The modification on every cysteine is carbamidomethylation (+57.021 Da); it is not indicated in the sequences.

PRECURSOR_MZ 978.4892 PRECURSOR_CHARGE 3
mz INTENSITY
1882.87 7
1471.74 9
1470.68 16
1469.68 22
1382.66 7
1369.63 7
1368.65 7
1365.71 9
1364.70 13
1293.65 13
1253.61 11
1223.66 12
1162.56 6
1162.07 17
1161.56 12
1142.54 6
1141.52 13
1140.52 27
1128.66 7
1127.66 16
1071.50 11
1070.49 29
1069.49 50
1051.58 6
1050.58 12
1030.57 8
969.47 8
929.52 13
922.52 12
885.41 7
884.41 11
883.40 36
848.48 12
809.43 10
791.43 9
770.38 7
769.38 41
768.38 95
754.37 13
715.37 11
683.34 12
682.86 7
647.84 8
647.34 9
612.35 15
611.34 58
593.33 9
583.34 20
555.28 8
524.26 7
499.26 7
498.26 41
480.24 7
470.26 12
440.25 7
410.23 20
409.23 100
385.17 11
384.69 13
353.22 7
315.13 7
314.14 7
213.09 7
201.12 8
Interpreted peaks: no assignments
Match: unidentified

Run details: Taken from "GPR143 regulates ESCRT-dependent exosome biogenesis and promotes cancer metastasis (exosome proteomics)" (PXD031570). Organism(s): Homo sapiens. Sample details: strain: MCF7; material: exosomes. Acquisition instrument: Q Exactive. Fragments were measured at unit resolution, so match them within 0.5 m/z.